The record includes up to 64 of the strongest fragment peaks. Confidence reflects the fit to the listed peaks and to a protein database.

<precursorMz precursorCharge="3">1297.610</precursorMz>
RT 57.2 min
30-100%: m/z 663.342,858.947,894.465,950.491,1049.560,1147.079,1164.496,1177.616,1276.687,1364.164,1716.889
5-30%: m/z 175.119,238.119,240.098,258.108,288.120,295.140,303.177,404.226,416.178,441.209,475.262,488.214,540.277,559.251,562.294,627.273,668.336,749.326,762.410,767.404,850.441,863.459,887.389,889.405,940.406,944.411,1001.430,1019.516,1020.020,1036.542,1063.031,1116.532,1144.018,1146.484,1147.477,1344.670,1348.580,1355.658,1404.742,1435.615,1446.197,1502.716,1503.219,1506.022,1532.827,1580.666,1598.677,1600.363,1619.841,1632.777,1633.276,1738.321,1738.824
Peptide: SAEQPNPYGGYPSSYPASYSAPSQQVQVSTVTSATGAR, 0.99
PTMs: none
Calculated monoisotopic mass: 3889.8031 Da
Explained intensity: 91%
Cleavages seen: 28 of 37
Protein match: Zinc finger (CCCH type) motif-containing protein (TGME49_268570, S8GIG3)
Location: 225-262
Order not fixed by the main ion series: S1-E3, P5-N6, P7-Y8, P12-S13, P16-A17, Y19-S20, S23-Q24, G36-A37
Assignments: 175.12 y1; 240.10 EQ-H2O internal; 258.11 EQ internal; 288.12 b3; 303.18 y3; 404.23 y4; 416.18 b4; 441.21 PSQQ internal; 475.26 y5; 540.28 PSQQV internal; 562.29 y6; 627.27 b6; 663.34 y7; 668.34 PSQQVQ internal; 762.41 y8; 850.44 y17-NH3²⁺; 858.95 y17²⁺; 863.46 y9; 887.39 b8; 894.47 y18²⁺; 944.41 b9; 950.49 y10; 1001.43 b10; 1019.52 y20²⁺; 1020.02 y20²⁺ iso1; 1049.56 y11; 1063.03 y21²⁺; 1146.48 b11-H2O; 1147.08 y23²⁺; 1147.48 b11-NH3; 1164.50 b11; 1177.62 y12; 1276.69 y13; 1348.58 b13; 1355.66 y27-NH3²⁺; 1364.16 y27²⁺; 1404.74 y14; 1435.62 b14; 1502.72 y30²⁺; 1503.22 y30²⁺ iso1; 1580.67 b15-H2O; 1598.68 b15; 1619.84 y16; 1632.78 y32²⁺; 1633.28 y32²⁺ iso1; 1716.89 y17; 1738.32 y34²⁺; 1738.82 y34²⁺ iso1

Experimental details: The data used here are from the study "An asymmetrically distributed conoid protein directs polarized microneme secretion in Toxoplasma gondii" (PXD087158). Source species: Toxoplasma gondii ME49. The sample: extract: streptavidin enrichment of biotinylated proteins, in-gel tryptic digest. Protease used: trypsin.